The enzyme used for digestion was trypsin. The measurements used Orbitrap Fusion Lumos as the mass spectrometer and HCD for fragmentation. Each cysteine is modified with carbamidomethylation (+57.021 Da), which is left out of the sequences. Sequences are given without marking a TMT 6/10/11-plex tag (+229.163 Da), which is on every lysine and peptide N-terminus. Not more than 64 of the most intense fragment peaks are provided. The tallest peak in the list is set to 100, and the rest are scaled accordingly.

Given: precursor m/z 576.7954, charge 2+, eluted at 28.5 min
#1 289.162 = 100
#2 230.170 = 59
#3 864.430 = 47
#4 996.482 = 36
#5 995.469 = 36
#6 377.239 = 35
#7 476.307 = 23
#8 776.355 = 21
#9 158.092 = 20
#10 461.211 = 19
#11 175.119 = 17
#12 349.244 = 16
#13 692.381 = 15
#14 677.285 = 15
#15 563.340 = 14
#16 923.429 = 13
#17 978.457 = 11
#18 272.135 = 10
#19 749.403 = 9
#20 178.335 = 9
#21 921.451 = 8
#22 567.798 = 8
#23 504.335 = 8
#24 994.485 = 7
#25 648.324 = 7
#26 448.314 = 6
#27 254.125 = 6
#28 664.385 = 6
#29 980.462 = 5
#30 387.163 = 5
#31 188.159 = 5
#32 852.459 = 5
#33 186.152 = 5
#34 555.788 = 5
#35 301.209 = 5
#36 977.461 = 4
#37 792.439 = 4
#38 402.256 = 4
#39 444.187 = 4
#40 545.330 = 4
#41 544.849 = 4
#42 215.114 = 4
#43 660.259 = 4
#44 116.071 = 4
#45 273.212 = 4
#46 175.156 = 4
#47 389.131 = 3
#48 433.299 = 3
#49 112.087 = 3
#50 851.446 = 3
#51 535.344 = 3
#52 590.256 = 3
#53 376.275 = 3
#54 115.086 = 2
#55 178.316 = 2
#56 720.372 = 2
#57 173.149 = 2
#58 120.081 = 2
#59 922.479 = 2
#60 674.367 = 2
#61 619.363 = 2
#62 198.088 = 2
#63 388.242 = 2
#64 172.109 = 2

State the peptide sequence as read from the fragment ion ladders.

A precursor at m/z 576.7954 with charge 2+ means a neutral mass of 1151.576 Da.

Stepping through the y ions from the C-terminus, beginning from water plus a proton (19.018):
y1 175.119: +156.101 = R
y 289.162: +114.043 = perhaps N, or G + G
y 461.211: +172.049 = possibly D + G (order not shown)
y 590.256: +129.045 = E
y 677.285: +87.029 = S
y 776.355: +99.070 = V
Going from the last y ion to the whole peptide (MH+): 376.23 = F with the terminal +229.16

From a start of one proton (1.007), the b ions read from the N-terminal end:
b1 377.239: +376.232 = F with the terminal +229.16
b2 476.307: +99.068 = V
b3 563.340: +87.033 = S
b4 692.381: +129.041 = E
b5 749.403: +57.022 = G
b6 864.430: +115.027 = D
b7 921.451: +57.021 = G
The last b ion falls 213.12 short of MH+ minus water, which corresponds to possibly G + R, or N + V (order not shown)

b 921.451 plus y 175.119 differs from the neutral mass plus two protons by 57.02 = G

Matched to FVSEGDGGR, 1151.577 Da calc.

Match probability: 0.99
Peak identities: immonium R-NH3 (112.087), immonium F (120.081), y1-NH3 (158.092), y1 (175.119), y2-NH3 (215.114), intact tag (230.170), y3-NH3 (272.135), y3 (289.162), a1 (349.244), b1 (377.239), y4-NH3 (387.163), internal SEGD (389.131), y5-NH3 (444.187), a2 (448.314), y5 (461.211), b2 (476.307), a3 (535.344), b3-H2O (545.330), b3 (563.340), y6 (590.256), y7-NH3 (660.259), a4 (664.385), b4-H2O (674.367), y7 (677.285), b4 (692.381), b5 (749.403), y8 (776.355), b6 (864.430), b7 (921.451)
Probable co-eluting peptide: ATMDAGK, charge 2, m/z 576.33; its peaks: y1 (376.275), b2 (402.256), y2 (433.299), y3 (504.335), y4 (619.363), b4 (648.324), y6 (851.446)